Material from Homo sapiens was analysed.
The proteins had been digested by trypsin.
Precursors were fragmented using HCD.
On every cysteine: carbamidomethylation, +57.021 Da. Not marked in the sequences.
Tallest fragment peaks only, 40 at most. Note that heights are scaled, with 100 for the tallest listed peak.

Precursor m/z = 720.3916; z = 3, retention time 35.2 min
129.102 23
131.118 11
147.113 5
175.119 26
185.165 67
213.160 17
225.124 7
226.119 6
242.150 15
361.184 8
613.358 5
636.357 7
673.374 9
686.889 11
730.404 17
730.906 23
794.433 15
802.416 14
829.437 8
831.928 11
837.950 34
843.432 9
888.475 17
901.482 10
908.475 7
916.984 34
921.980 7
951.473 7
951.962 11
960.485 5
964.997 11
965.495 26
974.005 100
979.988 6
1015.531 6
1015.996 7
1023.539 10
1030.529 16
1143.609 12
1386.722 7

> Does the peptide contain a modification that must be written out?
None.

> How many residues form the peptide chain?
Number of residues: 19.

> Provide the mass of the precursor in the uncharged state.
Computed: 2158.153 Da. Method: (m/z − 1.00728) × 3.

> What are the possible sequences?
LVNGTSQSFIIRPQKEGER (confidence 0.99)

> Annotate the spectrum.
175.12 = y1 | 361.18 = y3 | 843.43 = y7 | 613.36 = y10++ | 686.89 = y11++ | 730.40 = y12++ | 794.43 = y13++ | 837.95 = y14++ | 888.48 = y15++ | 916.98 = y16++ | 974.01 = y17++ | 1023.54 = y18++ | 213.16 = b2 | 829.44 = y14-NH3++ | 908.48 = y16-NH3++ | 965.00 = y17-H2O++ | 965.50 = y17-NH3++ | 1030.53 = b10-NH3 | 1143.61 = b11-NH3 | 185.17 = a2 | 226.12 = internal PQ | 730.91 = y12++ iso1